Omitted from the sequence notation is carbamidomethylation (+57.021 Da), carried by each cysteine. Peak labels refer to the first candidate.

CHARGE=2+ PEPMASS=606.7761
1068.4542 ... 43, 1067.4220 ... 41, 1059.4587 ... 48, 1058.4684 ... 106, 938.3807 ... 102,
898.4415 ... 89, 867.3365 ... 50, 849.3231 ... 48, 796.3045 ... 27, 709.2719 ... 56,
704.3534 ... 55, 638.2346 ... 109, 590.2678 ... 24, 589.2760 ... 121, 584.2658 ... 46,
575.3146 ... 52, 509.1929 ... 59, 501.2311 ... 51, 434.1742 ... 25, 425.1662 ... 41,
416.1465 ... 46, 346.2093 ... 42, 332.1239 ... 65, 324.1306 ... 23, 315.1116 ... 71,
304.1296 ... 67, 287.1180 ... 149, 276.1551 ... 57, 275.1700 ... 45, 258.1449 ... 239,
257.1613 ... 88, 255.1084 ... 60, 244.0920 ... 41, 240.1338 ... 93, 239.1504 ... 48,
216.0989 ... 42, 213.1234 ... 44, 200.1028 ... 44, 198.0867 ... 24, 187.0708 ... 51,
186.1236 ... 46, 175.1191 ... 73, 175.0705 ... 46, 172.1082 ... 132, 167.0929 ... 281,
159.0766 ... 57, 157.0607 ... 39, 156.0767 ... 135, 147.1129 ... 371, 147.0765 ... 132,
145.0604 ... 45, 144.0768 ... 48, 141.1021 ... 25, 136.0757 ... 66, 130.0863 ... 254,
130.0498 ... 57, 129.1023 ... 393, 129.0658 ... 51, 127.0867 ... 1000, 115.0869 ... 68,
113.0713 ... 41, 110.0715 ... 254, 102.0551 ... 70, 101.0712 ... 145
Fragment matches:
* 147.11 = y1 +K
* 275.17 = y2 +Q
* 346.21 = y3 +A
* 575.31 = y6 +ASA
* 704.35 = y7 +E
* 501.23 = y9 2+ +CH
* 509.19 = b4
* 638.23 = b5 +E
* 709.27 = b6 +A
* 796.30 = b7 +S
* 867.34 = b8 +A
* 434.17 = b8 2+
* 938.38 = b9 +A
* 129.10 = y1-H2O
* 130.09 = y1-NH3
* 257.16 = y2-H2O
* 258.14 = y2-NH3
* 849.32 = b8-H2O
* 425.17 = b8-H2O 2+
* 101.07 = immonium Q
* 102.06 = immonium E
* 110.07 = immonium H
Call: NPCHEASAAQK (confidence 99%)
Mods: only the fixed ones; Matched intensity: 41%; Bond coverage: 8 of 10; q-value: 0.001; Observed mass: 1211.538 Da; Residues the ladder does not order: N1-P2, C3-H4

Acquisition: Sample origin: Homo sapiens. Sample details: material: skin stratum corneum (tape strip); clinical group: actinic keratosis lesion. Digested with trypsin. Note that the data were acquired on Q Exactive with HCD fragmentation.